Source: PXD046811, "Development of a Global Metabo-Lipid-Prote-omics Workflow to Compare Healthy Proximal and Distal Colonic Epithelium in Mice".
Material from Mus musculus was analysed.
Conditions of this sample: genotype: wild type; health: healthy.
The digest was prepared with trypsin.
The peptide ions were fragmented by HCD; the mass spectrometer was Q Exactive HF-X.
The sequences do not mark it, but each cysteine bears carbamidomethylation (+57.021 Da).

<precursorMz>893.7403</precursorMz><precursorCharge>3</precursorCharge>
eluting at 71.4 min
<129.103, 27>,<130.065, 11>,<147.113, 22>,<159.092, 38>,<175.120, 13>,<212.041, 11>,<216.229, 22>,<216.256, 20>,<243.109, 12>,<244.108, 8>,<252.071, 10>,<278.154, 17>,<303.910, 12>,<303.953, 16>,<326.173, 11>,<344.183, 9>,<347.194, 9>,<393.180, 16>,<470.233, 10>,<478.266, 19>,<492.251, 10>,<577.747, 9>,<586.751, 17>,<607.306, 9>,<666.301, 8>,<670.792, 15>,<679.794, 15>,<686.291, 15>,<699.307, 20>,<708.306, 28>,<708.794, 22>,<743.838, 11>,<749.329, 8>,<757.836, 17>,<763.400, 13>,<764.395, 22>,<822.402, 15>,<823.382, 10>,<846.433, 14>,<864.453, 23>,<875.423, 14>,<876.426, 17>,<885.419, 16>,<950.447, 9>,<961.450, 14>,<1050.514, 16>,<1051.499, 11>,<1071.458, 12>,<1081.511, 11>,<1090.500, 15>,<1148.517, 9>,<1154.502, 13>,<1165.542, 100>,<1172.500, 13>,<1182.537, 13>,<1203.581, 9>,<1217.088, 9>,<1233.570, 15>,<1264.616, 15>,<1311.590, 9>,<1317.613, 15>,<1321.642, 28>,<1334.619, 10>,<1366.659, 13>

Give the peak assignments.
y1 +K 147.113 | y2 +M 278.154 | y3 +D 393.180 | y4 +V 492.251 | y7 +GTL 763.400 | y8 +T 864.453 | y10 +GE 1050.514 | y11 +N[Deamidated] 1165.542 | y12 +V 1264.616 | y13 +G 1321.642 | b9 1071.458 | b10 +T 1172.500 | b10 2+ 586.751 | b11 2+ +W 679.794 | b12 2+ +G 708.306 | b13 2+ +V 757.836 | y1-H2O 129.103 | y8-H2O 846.433 | y11-NH3 1148.517 | b10-H2O 1154.502 | b10-H2O 2+ 577.747 | b11-H2O 2+ 670.792 | b12-H2O 2+ 699.307 | b13-NH3 2+ 749.329 | int(WG) 244.108 | imm W 159.092

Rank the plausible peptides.
AKHTQESCETWGVN[Deamidated]GETGTLVDMK (90%)

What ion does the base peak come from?
The peak at m/z 1165.542 belongs to y11, i.e. the last 11 residues (NGETGTLVDMK), charge 1+.

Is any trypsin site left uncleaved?
Cleavage did not occur after K2; the total is 1.